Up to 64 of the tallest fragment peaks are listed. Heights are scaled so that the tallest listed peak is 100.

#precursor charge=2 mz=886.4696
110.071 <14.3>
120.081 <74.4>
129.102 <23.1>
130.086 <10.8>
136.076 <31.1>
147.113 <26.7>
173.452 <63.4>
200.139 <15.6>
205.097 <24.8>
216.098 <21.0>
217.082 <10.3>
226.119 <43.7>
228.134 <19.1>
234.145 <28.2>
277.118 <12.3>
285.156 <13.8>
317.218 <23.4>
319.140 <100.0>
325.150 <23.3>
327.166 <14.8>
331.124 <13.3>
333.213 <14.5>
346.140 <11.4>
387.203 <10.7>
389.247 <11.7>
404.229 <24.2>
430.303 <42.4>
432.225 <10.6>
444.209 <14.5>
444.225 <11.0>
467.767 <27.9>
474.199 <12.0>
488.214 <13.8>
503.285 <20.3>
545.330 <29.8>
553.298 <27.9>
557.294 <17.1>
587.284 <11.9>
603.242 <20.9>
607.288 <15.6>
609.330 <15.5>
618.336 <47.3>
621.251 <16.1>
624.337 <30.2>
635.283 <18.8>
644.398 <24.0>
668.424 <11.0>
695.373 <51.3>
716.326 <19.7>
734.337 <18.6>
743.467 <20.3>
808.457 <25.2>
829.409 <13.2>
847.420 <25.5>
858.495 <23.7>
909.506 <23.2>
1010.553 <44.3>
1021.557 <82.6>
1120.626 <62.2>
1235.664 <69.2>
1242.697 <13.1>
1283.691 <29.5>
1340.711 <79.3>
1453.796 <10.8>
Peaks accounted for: 120.08 = immonium F; 129.10 = y1-H2O; 130.09 = y1-NH3; 136.08 = immonium Y; 147.11 = y1; 200.14 = NI-CO internal; 205.10 = b2; 228.13 = NI internal; 285.16 = GNI internal; 317.22 = y3; 319.14 = b3; 404.23 = a4; 430.30 = y4; 432.23 = b4; 545.33 = y5; 635.28 = b6-NH3; 644.40 = y6; 743.47 = y7; 858.50 = y8; 1021.56 = y9; 1120.63 = y10; 1283.69 = y11; 1340.71 = y12; 1453.80 = y13
Possible sequences:
* FGNIGYVYDVVDIGLK	toss-up
* FGNLGYVYDVVDIGLK	toss-up

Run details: The study covers Sulfurospirillum multivorans and Sulfurospirillum cavolei NBRC 109482. Experimental condition: material: cells; extract: crude extract, short SDS gel cleanup. The proteins were cleaved with trypsin. How were the spectra acquired? On Orbitrap Fusion, using HCD.